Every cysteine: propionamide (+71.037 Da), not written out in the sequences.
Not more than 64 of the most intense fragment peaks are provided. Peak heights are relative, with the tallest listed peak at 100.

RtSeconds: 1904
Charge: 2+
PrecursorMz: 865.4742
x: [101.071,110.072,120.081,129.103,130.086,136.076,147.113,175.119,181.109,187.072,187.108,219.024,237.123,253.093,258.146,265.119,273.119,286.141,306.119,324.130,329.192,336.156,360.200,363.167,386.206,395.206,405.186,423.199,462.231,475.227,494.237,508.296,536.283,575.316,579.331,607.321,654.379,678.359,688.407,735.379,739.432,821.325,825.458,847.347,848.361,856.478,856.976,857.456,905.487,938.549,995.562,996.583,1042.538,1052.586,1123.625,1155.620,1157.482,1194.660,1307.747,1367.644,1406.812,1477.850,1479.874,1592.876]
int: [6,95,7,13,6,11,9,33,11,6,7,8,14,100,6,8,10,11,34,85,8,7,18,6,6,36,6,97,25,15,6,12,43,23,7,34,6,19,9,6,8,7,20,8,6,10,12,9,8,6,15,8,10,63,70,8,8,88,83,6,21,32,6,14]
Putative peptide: HDAVLAAGGLHIIGTER
Estimated confidence: secure, 99%
Other candidates: none in contention
Modified residues: none
Monoisotopic mass: 1728.9271 Da
Mass error: +3.9 ppm
Matched intensity: 79%
Backbone bonds with an ion: 14 of 16
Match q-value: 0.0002
Assigned peaks:
175.119 → y_1
462.231 → y_4
575.316 → y_5
825.458 → y_7
938.549 → y_8
995.562 → y_9
1052.586 → y_10
1123.625 → y_11
1194.660 → y_12
1307.747 → y_13
654.379 → y_13^2+
1406.812 → y_14
1477.850 → y_15
739.432 → y_15^2+
1592.876 → y_16
253.093 → b_2
324.130 → b_3
423.199 → b_4
536.283 → b_5
607.321 → b_6
678.359 → b_7
735.379 → b_8
905.487 → b_10
1042.538 → b_11
1155.620 → b_12
306.119 → b_3-18
405.186 → b_4-18
395.206 → a_4
187.072 → internal DA
286.141 → internal DAV
110.072 → H immonium

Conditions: enzyme=trypsin. MS used: Q Exactive.